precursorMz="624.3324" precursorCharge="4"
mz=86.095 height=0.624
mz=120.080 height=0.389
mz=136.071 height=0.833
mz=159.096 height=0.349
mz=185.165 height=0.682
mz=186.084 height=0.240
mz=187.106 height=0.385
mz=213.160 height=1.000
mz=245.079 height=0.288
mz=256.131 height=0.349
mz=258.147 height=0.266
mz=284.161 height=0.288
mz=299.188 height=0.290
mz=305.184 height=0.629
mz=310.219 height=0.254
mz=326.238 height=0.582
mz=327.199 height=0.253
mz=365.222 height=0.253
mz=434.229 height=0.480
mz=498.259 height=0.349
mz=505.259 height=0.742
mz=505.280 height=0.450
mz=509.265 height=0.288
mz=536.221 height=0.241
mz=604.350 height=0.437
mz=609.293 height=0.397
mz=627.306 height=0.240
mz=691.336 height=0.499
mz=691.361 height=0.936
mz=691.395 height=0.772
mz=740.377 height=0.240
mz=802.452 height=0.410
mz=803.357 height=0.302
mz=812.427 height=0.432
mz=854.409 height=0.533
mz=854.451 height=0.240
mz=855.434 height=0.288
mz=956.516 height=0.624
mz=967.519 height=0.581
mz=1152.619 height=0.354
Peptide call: VILPVSVDEYQVGQLYSVAEASK - high, 90%
Modified residues: none
Chemical formula: C113H180N26O37
Matched intensity: 42%
Taxon: Homo sapiens
Observed mass: 2493.300 Da
Order taken from the database: V1-I2, P4-Q14, S17-V18, A21-K23
Explained peaks: 305.184 = y3, 434.229 = y4, 505.259 = y5, 691.361 = y7, 854.409 = y8, 967.519 = y9, 213.160 = b2, 326.238 = b3, 185.165 = a2, 284.161 = int. PVS, 498.259 = int. PVSVD, 86.095 = immonium L/I

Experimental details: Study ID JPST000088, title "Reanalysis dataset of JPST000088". Organism(s): Homo sapiens. Proteins were subjected to digestion with trypsin. Instrument = TripleTOF 5600.